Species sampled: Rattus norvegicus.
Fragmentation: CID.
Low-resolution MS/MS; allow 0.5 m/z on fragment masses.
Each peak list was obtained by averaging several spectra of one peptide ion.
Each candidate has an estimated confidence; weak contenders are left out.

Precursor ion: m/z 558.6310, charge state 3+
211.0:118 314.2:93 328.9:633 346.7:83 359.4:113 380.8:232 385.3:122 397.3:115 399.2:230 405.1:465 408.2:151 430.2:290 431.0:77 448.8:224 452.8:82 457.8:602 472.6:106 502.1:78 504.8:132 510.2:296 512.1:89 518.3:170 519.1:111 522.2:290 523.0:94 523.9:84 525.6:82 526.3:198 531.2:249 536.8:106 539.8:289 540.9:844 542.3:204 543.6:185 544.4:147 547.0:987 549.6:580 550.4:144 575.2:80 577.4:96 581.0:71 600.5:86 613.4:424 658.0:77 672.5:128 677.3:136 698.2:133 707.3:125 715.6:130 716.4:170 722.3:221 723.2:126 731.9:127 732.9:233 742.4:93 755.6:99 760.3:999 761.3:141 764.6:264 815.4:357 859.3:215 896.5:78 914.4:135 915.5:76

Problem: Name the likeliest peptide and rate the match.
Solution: KEFLPTVVFSEYSK - 0.99

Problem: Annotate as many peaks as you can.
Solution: {"380.8": "y6++", "397.3": "y3+", "405.1": "b3+", "408.2": "b7++", "430.2": "y7++", "457.8": "b8++", "518.3": "b4+", "526.3": "y4+", "531.2": "b9++", "575.2": "b10++", "613.4": "y5+", "716.4": "b6+", "760.3": "y6+", "761.3": "y6+ M+1", "764.6": "b13++ or y13-H2O++", "815.4": "b7+", "859.3": "y7+", "896.5": "b8-H2O+", "914.4": "b8+", "915.5": "b8+ M+1"}

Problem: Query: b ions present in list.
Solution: b3, b4, b6, b7, b8, b9 and b10.

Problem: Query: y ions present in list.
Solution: y3, y4, y5, y6 and y7.

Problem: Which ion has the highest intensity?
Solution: m/z 760.3 represents y6+, namely the last 6 residues (FSEYSK), charge 1+.

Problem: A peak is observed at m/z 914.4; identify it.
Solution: The peak at m/z 914.4 belongs to b8+, i.e. the first 8 residues (KEFLPTVV), charge 1+.